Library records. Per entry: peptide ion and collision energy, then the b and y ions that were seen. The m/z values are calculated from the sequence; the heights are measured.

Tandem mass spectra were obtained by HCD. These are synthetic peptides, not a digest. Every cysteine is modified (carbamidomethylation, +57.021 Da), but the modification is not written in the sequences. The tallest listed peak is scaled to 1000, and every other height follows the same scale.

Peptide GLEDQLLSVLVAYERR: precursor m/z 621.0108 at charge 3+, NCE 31
171.113 220 (b2)
175.119 50 (y1)
300.155 20 (b3)
331.220 80 (y2)
415.182 20 (b4)
453.761 30 (y7++)
503.296 40 (y8++)
543.241 10 (b5)
546.812 280 (y9++)
603.354 500 (y10++)
659.896 400 (y11++)
694.363 20 (y5)
723.925 440 (y12++)
781.438 780 (y13++)
793.432 20 (y6)
845.960 1000 (y14++)
906.516 10 (y7)
1092.616 20 (y9)

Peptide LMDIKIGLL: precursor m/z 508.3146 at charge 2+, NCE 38
132.102 398 (y1)
245.132 385 (b2)
245.186 217 (y2)
302.207 72 (y3)
360.159 976 (b3)
415.292 193 (y4)
473.243 48 (b4)
543.386 1000 (y5)
601.338 494 (b5)
656.471 398 (y6)
714.422 36 (b6)
771.497 506 (y7)
884.527 36 (b8)
902.538 133 (y8)

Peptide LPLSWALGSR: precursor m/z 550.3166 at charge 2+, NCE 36
175.119 50 (y1)
211.144 390 (b2)
262.151 20 (y2)
319.172 100 (y3)
324.228 30 (b3)
411.260 30 (b4)
432.257 150 (y4)
493.775 140 (y9++)
503.294 300 (y5)
689.373 310 (y6)
776.405 1000 (y7)
889.489 530 (y8)
986.542 160 (y9)

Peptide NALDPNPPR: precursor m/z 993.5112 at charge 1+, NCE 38
175.119 160 (y1)
186.087 50 (b2)
272.172 40 (y2)
299.171 30 (b3)
369.224 230 (y3)
414.198 40 (b4)
483.267 30 (y4)
580.320 1000 (y5)

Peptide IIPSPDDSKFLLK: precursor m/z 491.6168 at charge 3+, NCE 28
147.113 40 (y1)
227.175 210 (b2)
260.197 20 (y2)
368.242 90 (y6++)
425.755 10 (y7++)
520.349 30 (y4)
531.795 830 (y9++)
575.311 270 (y10++)
623.838 1000 (y11++)
680.380 20 (y12++)
735.476 30 (y6)
850.503 30 (y7)
965.530 40 (y8)
1062.583 290 (y9)
1100.562 30 (b10)
1149.615 40 (y10)

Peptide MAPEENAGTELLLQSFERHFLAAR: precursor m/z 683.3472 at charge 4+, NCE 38
175.119 340 (y1)
203.085 130 (b2)
246.156 30 (y2)
317.193 60 (y3)
357.706 10 (y6++)
430.277 100 (y4)
435.756 130 (y7++)
454.574 20 (y11+++)
492.269 20 (y12+++)
500.278 40 (y8++)
529.963 10 (y13+++)
573.812 100 (y9++)
577.346 110 (y5)
617.328 480 (y10++)
663.362 30 (y17+++)
681.357 780 (y11++)
714.405 180 (y6)
737.899 1000 (y12++)
794.441 650 (y13++)
850.983 360 (y14++)
870.506 30 (y7)
915.505 170 (y15++)
966.029 70 (y16++)
994.539 320 (y17++)
1030.058 170 (y18++)
1087.079 110 (y19++)
1151.601 120 (y20++)
1207.594 40 (b21++)
1216.122 80 (y21++)

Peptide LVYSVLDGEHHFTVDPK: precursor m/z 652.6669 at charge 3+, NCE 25
147.113 30 (y1)
213.160 220 (b2)
244.166 630 (y2)
376.223 40 (b3)
463.255 30 (b4)
583.783 50 (y10++)
641.297 60 (y11++)
697.839 170 (y12++)
706.377 20 (y6)
747.373 100 (y13++)
790.435 20 (b7)
790.889 260 (y14++)
799.404 20 (b14++)
843.436 20 (y7)
856.918 500 (b15++)
872.420 1000 (y15++)
921.955 70 (y16++)
1166.559 20 (y10)

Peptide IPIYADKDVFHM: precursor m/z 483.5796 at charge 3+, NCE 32
150.058 160 (y1)
211.144 1000 (b2)
287.117 680 (y2)
388.692 110 (y6++)
434.186 290 (y3)
481.724 200 (y8++)
533.254 180 (y4)
563.255 1000 (y9++)
619.797 390 (y10++)
648.281 380 (y5)
668.324 720 (y11++)
776.376 230 (y6)
891.403 350 (y7)
962.440 550 (y8)
1125.503 820 (y9)
1238.587 100 (y10)

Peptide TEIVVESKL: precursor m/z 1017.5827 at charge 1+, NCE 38
231.098 1000 (b2)
260.197 70 (y2)
344.182 640 (b3)
347.229 60 (y3)
443.250 150 (b4)
476.271 30 (y4)
542.318 20 (b5)
575.340 30 (y5)

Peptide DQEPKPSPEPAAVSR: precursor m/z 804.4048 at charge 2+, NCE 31
175.119 30 (y1)
244.093 150 (b2)
262.151 20 (y2)
361.219 20 (y3)
373.135 60 (b3)
413.725 60 (y8++)
432.257 10 (y4)
505.767 140 (y10++)
569.814 50 (y11++)
600.346 150 (y6)
618.341 400 (y12++)
682.862 30 (y13++)
695.336 10 (b6)
729.389 20 (y7)
746.891 170 (y14++)
826.442 160 (y8)
913.474 60 (y9)
1008.463 30 (b9)
1010.527 1000 (y10)
1138.621 40 (y11)
1235.674 180 (y12)
1364.717 10 (y13)

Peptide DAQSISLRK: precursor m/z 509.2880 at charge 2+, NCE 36
147.113 30 (y1)
187.071 300 (b2)
252.169 20 (y4++)
303.214 60 (y2)
308.711 10 (y5++)
315.130 130 (b3)
352.227 20 (y6++)
402.162 70 (b4)
416.298 70 (y3)
451.775 30 (y8++)
503.330 580 (y4)
616.414 350 (y5)
703.446 1000 (y6)
831.505 230 (y7)
871.463 10 (b8)

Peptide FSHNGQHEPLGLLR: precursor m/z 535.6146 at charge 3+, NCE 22
175.119 30 (y1)
235.108 60 (b2)
288.203 10 (y2)
334.726 270 (y6++)
372.167 40 (b3)
404.678 170 (b7++)
458.309 70 (y4)
467.777 40 (y8++)
469.199 1000 (b8++)
486.210 30 (b4)
517.726 20 (b9++)
560.317 40 (y10++)
574.268 40 (b10++)
617.339 130 (y11++)
668.445 810 (y6)
671.290 30 (b6)
685.868 160 (y12++)
715.862 20 (b13++)
729.384 70 (y13++)
797.488 70 (y7)
808.349 40 (b7)
937.391 110 (b8)

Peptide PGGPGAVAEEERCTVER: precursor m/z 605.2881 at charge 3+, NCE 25
155.081 170 (b2)
175.119 50 (y1)
212.103 200 (b3)
309.156 10 (b4)
366.177 30 (b5)
410.708 20 (y6++)
437.214 90 (b6)
475.230 120 (y7++)
536.283 40 (b7)
539.751 60 (y8++)
604.272 40 (y9++)
639.791 180 (y10++)
689.325 280 (y11++)
724.844 90 (y12++)
736.362 10 (b9)
753.354 160 (y13++)
801.881 440 (y14++)
820.373 80 (b16++)
830.391 620 (y15++)
858.902 1000 (y16++)
865.405 50 (b10)